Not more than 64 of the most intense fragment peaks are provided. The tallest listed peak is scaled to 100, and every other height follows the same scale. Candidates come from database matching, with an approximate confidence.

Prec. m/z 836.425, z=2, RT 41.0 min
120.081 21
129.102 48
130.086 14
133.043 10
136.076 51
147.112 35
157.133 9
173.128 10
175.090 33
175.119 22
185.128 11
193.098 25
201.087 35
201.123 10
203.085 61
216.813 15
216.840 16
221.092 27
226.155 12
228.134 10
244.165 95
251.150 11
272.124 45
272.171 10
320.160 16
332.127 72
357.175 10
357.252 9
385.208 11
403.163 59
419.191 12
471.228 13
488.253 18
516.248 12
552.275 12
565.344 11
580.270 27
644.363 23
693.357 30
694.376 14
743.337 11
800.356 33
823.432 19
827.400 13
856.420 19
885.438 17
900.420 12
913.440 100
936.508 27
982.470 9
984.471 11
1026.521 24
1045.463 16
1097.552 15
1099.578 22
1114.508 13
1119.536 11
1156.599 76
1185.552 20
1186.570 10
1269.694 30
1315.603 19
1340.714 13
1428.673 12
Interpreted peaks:
129.102	y1-H2O
130.086	y1-NH3
136.076	imm(Y)
147.112	y1
157.133	AL-CO internal
175.090	a2
185.128	AL internal
193.098	GY-CO internal
201.087	AE internal
203.085	b2
221.092	GY internal
226.155	y2-H2O
244.165	y2
251.150	HI internal
272.124	AEA internal
332.127	b3
357.252	y3
385.208	AEAL internal
403.163	b4
488.253	a5
516.248	b5
565.344	y5
823.432	y7
936.508	y8
1099.578	y9
1156.599	y10
1269.694	y11
1315.603	b12
1340.714	y12
1428.673	b13
Shortlist: {"MAEALGYIEEAHIPK": 0.99}
Modifications: none
Molecular formula: C75H118N18O23S
Theoretical neutral mass: 1670.8338 Da
Matched intensity: 60%
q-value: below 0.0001
Neutral mass: 1670.835 Da

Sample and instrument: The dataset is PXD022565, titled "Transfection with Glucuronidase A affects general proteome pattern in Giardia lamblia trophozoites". Sample from Giardia duodenalis assemblage B. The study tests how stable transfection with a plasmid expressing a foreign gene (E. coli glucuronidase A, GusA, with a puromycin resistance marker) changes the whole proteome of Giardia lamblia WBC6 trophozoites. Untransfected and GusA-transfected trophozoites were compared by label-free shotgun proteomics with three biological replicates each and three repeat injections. Recorded for this sample: strain: WBC6; material: trophozoites; genotype: wild type (untransfected); medium: modified TYI-S-33. Proteolytic enzyme: trypsin. The measurements used Q Exactive HF as the mass spectrometer and HCD for fragmentation.